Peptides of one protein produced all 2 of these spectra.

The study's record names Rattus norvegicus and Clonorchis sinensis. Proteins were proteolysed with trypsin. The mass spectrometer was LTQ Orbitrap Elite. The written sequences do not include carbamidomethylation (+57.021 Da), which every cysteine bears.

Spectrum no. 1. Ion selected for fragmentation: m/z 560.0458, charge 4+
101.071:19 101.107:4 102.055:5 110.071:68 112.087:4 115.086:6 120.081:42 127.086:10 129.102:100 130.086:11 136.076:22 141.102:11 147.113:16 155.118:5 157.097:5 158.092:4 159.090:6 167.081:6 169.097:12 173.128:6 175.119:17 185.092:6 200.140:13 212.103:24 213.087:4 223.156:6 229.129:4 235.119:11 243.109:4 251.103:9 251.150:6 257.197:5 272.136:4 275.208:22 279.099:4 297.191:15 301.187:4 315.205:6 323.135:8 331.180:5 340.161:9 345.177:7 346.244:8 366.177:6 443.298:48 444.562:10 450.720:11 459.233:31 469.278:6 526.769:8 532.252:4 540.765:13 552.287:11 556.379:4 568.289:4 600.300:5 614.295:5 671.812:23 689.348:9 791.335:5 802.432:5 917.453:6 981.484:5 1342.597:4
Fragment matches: 147.113 -> y1 +K, 275.208 -> y2 +K, 346.244 -> y3 +A, 443.298 -> y4 +P, 556.379 -> y5 +I, 200.140 -> b2 +KA, 552.287 -> b5 +SQH, 689.348 -> b6 +H, 345.177 -> b6 2+, 802.432 -> b7 +I, 917.453 -> b8 +D, 459.233 -> b8 2+, 540.765 -> b9 2+ +Y, 614.295 -> b10 2+ +F, 671.812 -> b11 2+ +D, 129.102 -> y1-H2O, 130.086 -> y1-NH3, 257.197 -> y2-H2O, 450.720 -> b8-NH3 2+, 532.252 -> b9-NH3 2+, 101.107 -> a1, 141.102 -> internal PA-CO, 169.097 -> internal PA, 185.092 -> internal DP-CO, 212.103 -> internal PN, 213.087 -> internal DP, 223.156 -> internal HI-CO, 243.109 -> internal NQ, 251.103 -> internal DY-CO, 251.150 -> internal HI, 279.099 -> internal DY, 297.191 -> internal PAK, 340.161 -> internal PNQ, 366.177 -> internal HID, 101.071 -> imm(Q), 110.071 -> imm(H), 120.081 -> imm(F), 136.076 -> imm(Y)
Candidate peptides:
1. KASQHHIDYFDPNQIPAKK [0.99]

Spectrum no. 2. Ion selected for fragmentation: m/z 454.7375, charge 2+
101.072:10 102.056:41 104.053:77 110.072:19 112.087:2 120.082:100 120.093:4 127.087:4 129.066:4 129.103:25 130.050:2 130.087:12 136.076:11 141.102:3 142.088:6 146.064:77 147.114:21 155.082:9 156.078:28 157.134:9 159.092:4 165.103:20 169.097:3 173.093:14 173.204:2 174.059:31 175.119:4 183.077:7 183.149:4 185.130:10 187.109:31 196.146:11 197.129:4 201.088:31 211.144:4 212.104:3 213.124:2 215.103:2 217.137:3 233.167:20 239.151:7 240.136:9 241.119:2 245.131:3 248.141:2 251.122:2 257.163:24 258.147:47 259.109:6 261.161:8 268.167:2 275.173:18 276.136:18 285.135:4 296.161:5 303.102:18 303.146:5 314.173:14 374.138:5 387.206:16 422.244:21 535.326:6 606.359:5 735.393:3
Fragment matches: 147.114 -> y1 +K, 275.173 -> y2 +Q, 422.244 -> y3 +F, 535.326 -> y4 +L, 268.167 -> y4 2+, 606.359 -> y5 +A, 174.059 -> b1 +[+42.0106]-M, 303.102 -> b2 +E, 374.138 -> b3 +A, 129.103 -> y1-H2O, 130.087 -> y1-NH3, 257.163 -> y2-H2O, 258.147 -> y2-NH3, 146.064 -> a1, 157.134 -> internal AL-CO, 173.093 -> internal EA-CO, 183.077 -> internal EA-H2O, 185.130 -> internal AL, 201.088 -> internal EA, 233.167 -> internal LF-CO, 248.141 -> internal FQ-CO, 261.161 -> internal LF, 276.136 -> internal FQ, 296.161 -> internal EAL-H2O, 314.173 -> internal EAL, 101.072 -> imm(Q), 102.056 -> imm(E), 104.053 -> imm(M), 120.082 -> imm(F)
Candidate peptides:
1. [+42.0106]-MEALFQK [0.99]

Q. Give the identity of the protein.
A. Uncharacterized protein (CSKR_202745, A0A8T1M1D2, Clonorchis sinensis).

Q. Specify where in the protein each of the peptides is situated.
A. MEALFQK (1-7), KASQHHIDYFDPNQIPAKK (70-88).

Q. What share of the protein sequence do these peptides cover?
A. They cover 28% of the protein, 26 of its 94 residues.